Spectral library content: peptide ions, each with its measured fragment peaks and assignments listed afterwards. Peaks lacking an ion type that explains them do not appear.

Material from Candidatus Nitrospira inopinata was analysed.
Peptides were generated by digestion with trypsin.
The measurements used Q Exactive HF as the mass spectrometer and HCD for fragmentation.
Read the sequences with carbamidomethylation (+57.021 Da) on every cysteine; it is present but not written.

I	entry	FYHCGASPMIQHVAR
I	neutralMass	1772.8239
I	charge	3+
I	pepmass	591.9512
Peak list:
1326.642 : 56 [y12]
1166.614 : 101 [y11]
1051.414 : 249 [b9]
1038.554 : 113 [y9]
951.521 : 473 [y8]
854.468 : 258 [y7]
823.320 : 329 [b7]
805.310 : 265 [b7-H2O]
736.288 : 136 [b6]
732.857 : 66 [y13²⁺ isotope]
732.354 : 62 [y13²⁺]
723.427 : 624 [y6]
663.824 : 82 [y12²⁺]
610.343 : 999 [y5]
608.229 : 67 [b4]
519.781 : 110 [y9²⁺]
488.573 : 211 [y13³⁺]
482.284 : 907 [y4]
476.264 : 331 [y8²⁺]
465.258 : 73 [y4-NH3]
460.691 : 197 [b8²⁺]
451.685 : 95 [b8-H2O²⁺]
448.199 : 354 [b3]
430.189 : 134 [b3-H2O]
426.156 : 66 [HCGA internal]
376.129 : 70 [CGAS internal]
362.217 : 76 [y6²⁺]
345.225 : 363 [y3]
301.130 : 119 [YH internal]
298.098 : 206 [HC internal]
297.159 : 87 [y5-NH3²⁺]
289.097 : 204 [CGA internal]
283.145 : 202 [a2]
246.157 : 263 [y2]
241.646 : 238 [y4²⁺]
237.135 : 91 [HV internal]
229.101 : 126 [PM internal]
218.060 : 115 [CG internal]
201.106 : 97 [PM-CO internal]
175.119 : 359 [y1]
136.076 : 274 [immonium Y]
$$$$
Estimated probability: 0.99

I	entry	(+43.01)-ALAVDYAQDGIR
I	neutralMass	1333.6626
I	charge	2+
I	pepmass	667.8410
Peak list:
1107.545 : 178 [y10]
1036.508 : 360 [y9]
937.439 : 663 [y8]
920.412 : 31 [y8-NH3]
822.412 : 324 [y7]
659.349 : 214 [y6]
588.311 : 118 [y5]
571.288 : 27 [y5-NH3]
513.268 : 25 [b5]
460.252 : 64 [y4]
399.224 : 37 [LAVD internal]
398.241 : 68 [b4]
345.225 : 398 [y3]
328.198 : 52 [y3-NH3]
299.172 : 747 [b3]
288.203 : 22 [y2]
286.141 : 48 [AVD internal]
271.177 : 32 [a3]
228.135 : 999 [b2]
200.140 : 105 [a2]
185.129 : 116 [LA internal]
175.119 : 200 [y1]
171.113 : 45 [AV internal]
158.093 : 20 [y1-NH3]
157.134 : 62 [LA-CO internal]
143.118 : 63 [AV-CO internal]
136.076 : 115 [immonium Y]
115.051 : 81 [b1]
$$$$
Estimated probability: 0.90

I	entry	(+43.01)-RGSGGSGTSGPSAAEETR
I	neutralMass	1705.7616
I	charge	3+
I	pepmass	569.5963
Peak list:
1004.467 : 265 [y10]
917.434 : 466 [y9]
860.412 : 999 [y8]
847.366 : 519 [b10]
842.400 : 94 [y8-H2O]
830.343 : 140 [b10-NH3]
829.355 : 131 [b10-H2O]
819.371 : 138 [a10]
790.345 : 251 [b9]
763.359 : 932 [y7]
762.352 : 178 [a9]
745.328 : 108 [y17-H2O²⁺]
703.312 : 300 [b8]
686.292 : 63 [b8-NH3]
685.302 : 169 [b8-H2O]
676.327 : 588 [y6]
675.317 : 166 [a8]
605.290 : 924 [y5]
602.265 : 552 [b7]
585.239 : 77 [b7-NH3]
574.270 : 73 [a7]
545.244 : 292 [b6]
534.253 : 381 [y4]
527.234 : 107 [b6-H2O]
517.249 : 78 [a6]
458.212 : 204 [b5]
430.710 : 578 [y8²⁺]
415.181 : 124 [b10-H2O²⁺]
405.210 : 213 [y3]
401.190 : 71 [b4]
386.672 : 150 [b9-H2O²⁺]
352.160 : 71 [b8²⁺]
343.154 : 100 [b8-H2O²⁺]
292.631 : 176 [b7-H2O²⁺]
276.167 : 411 [y2]
264.120 : 124 [b6-H2O²⁺]
242.114 : 78 [SGP internal]
224.103 : 147 [SGP-H2O internal]
200.114 : 76 [b1]
185.093 : 122 [PS internal]
175.119 : 202 [y1]
167.082 : 130 [PS-H2O internal]
157.098 : 129 [PS-CO internal]
155.082 : 124 [GP internal]
127.087 : 144 [GP-CO internal]
$$$$
Estimated probability: 0.90